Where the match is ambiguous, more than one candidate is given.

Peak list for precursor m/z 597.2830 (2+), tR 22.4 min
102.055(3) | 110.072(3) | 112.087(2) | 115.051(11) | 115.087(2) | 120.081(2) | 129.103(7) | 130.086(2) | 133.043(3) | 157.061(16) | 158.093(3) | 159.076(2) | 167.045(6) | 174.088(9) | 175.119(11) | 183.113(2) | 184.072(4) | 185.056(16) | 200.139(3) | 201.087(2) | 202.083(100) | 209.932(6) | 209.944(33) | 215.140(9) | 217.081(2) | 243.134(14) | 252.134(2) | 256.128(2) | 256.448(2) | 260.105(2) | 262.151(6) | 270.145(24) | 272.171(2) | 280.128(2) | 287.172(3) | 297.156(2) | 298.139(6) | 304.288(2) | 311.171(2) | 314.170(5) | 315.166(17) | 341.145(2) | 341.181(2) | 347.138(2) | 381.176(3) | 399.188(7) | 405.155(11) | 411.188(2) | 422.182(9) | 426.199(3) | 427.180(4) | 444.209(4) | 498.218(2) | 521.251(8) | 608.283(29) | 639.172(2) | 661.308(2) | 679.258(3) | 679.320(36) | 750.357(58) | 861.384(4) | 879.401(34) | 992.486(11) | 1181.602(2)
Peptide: SNLEAASVC(+57.02)SR, probability 99%
Molecular formula: C46H80N16O19S; Theoretical neutral mass: 1192.5506 Da; Precursor mass error: +0.7 ppm; Intensity explained: 74%; Cleavages seen: 9 of 10; Termini: one end was not made by the enzyme
Fragment matches: 102.06 -> Imm-E; 112.09 -> Imm-R-NH3; 133.04 -> Imm-C(cam); 158.09 -> y1-NH3; 159.08 -> int. AS; 174.09 -> a2; 175.12 -> y1; 184.07 -> b2-H2O; 185.06 -> b2-NH3; 201.09 -> int. EA; 202.08 -> b2; 215.14 -> int. LE-CO; 243.13 -> int. LE; 260.11 -> int. VC(+57.02); 262.15 -> y2; 287.17 -> a3; 297.16 -> b3-H2O; 298.14 -> b3-NH3; 314.17 -> int. LEA; 315.17 -> b3; 347.14 -> int. SVC(+57.02); 405.16 -> y3-NH3; 422.18 -> y3; 426.20 -> b4-H2O; 427.18 -> b4-NH3; 444.21 -> b4; 498.22 -> b5-NH3; 521.25 -> y4; 608.28 -> y5; 661.31 -> y6-H2O; 679.32 -> y6; 750.36 -> y7; 861.38 -> y8-H2O; 879.40 -> y8; 992.49 -> y9

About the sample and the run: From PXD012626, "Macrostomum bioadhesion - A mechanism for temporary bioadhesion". The sample was taken from Macrostomum lignano. Recorded for this sample: strain: DV1. Peptides were produced with trypsin as the protease. Instrument = Q Exactive; fragmentation = HCD.